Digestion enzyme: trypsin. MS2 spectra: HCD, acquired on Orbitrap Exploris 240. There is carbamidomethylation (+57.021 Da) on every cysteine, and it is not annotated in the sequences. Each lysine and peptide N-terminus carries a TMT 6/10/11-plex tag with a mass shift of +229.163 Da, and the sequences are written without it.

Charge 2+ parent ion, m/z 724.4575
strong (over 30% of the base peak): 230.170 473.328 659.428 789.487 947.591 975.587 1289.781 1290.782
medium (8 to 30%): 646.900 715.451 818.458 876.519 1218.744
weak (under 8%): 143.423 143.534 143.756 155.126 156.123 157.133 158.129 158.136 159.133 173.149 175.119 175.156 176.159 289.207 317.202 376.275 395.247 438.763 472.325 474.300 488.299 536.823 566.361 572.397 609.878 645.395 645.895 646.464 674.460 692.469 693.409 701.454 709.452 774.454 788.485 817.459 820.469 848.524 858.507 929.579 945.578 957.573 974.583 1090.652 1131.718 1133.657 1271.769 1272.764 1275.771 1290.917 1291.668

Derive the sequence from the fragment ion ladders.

For the precursor at m/z 724.4575 in charge state 2+, the neutral mass is 1446.900 Da.

y series read C-terminus first; origin at water plus a proton (19.018):
y1 376.275: +357.257 = K(+229.16)
y2 473.328: +97.053 = P
y3 572.397: +99.069 = V
y4 659.428: +87.031 = S
y5 774.454: +115.026 = D
y6 1131.718: +357.264 = K(+229.16)
Remaining mass between the last y ion and MH+: 316.19 = S with the terminal +229.16

b ions: N-terminus first, starting mass one proton (1.007):
b1 317.202: +316.195 = S with the terminal +229.16
b2 674.460: +357.258 = K(+229.16)
b3 789.487: +115.027 = D
b4 876.519: +87.032 = S
b5 975.587: +99.068 = V
From the final b ion to the full peptide (MH+, water subtracted): 454.31 = a mass that would fit K(+229.16) + P

The peptide assignment is SKDSVPK, for which the calculated mass is 1446.901 Da.

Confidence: 99%
Annotation: 230.170 -> cleaved tag; 289.207 -> a1; 317.202 -> b1; 376.275 -> y1; 438.763 -> b4++; 473.328 -> y2; 488.299 -> b5++; 536.823 -> b6++; 566.361 -> y6++; 572.397 -> y3; 646.464 -> a2; 659.428 -> y4; 674.460 -> b2; 715.451 -> precursor-H2O++; 774.454 -> y5; 789.487 -> b3; 848.524 -> a4; 858.507 -> b4-H2O; 876.519 -> b4; 947.591 -> a5; 957.573 -> b5-H2O; 975.587 -> b5; 1131.718 -> y6